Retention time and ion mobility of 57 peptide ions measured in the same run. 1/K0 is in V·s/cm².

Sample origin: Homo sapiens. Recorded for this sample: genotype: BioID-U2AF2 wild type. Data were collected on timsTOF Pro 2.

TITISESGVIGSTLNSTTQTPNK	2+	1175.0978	72.3	1.261
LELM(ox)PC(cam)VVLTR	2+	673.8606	71.7	0.988
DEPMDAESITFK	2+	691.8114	63.6	0.994
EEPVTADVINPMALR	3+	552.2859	78.0	0.878
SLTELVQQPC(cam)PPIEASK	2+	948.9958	68.8	1.161
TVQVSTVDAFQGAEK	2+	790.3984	57.3	1.068
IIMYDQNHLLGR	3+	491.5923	59.5	0.854
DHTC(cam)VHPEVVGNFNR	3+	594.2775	41.6	0.902
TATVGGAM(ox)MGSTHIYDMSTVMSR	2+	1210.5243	66.5	1.381
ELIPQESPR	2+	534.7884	43.7	0.905
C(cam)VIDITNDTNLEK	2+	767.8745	62.2	1.054
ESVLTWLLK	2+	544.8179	91.8	0.875
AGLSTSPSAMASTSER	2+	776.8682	44.0	1.036
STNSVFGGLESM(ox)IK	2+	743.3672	68.7	1.030
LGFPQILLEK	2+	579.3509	83.9	0.915
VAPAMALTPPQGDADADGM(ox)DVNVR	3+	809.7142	72.5	1.083
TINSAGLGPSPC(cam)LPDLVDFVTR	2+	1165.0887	99.8	1.255
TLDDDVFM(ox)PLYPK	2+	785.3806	77.9	1.053
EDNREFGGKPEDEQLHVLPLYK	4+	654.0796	61.6	0.982
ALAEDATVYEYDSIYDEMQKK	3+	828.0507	77.6	1.074
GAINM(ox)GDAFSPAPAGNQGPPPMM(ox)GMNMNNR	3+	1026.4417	67.5	1.052
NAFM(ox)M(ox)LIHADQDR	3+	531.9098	56.4	0.865
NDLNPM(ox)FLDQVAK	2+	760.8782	69.8	1.041
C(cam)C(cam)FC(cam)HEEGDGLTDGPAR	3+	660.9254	41.5	0.917
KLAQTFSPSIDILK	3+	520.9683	70.3	0.844
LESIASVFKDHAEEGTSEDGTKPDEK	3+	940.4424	56.0	1.126
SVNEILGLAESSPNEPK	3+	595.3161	71.5	0.931
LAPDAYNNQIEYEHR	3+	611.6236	45.6	0.889
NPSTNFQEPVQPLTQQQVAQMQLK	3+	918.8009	75.4	1.141
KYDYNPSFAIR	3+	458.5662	53.4	0.847
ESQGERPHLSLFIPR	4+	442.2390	59.7	0.843
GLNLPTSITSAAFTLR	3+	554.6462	90.5	0.901
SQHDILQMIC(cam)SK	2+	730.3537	60.9	1.009
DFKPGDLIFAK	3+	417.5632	72.6	0.820
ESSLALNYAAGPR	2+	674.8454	55.6	1.000
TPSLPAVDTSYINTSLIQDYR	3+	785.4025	88.7	1.027
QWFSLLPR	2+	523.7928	81.3	0.895
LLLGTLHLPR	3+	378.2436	70.1	0.771
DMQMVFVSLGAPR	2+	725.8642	86.0	1.084
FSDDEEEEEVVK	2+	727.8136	46.1	1.021
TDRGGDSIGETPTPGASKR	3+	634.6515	26.7	0.910
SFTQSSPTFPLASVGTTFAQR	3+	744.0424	85.3	1.011
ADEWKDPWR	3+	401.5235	51.0	0.755
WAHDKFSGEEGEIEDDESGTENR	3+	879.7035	46.1	0.952
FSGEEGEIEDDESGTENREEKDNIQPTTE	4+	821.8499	51.7	1.019
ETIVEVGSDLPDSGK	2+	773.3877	60.8	1.040
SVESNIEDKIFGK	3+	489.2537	66.8	0.807
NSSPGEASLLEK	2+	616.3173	43.1	0.938
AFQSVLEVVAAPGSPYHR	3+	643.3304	75.4	0.961
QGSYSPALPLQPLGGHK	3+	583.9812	62.4	0.933
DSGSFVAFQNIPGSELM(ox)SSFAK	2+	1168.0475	89.1	1.277
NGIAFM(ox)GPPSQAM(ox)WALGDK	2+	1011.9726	74.8	1.179
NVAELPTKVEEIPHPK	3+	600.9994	56.0	0.900
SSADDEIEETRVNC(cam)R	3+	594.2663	35.8	0.878
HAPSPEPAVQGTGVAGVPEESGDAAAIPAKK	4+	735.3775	54.1	1.079
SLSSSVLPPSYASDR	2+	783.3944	58.6	1.053
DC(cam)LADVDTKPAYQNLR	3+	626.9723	56.2	0.929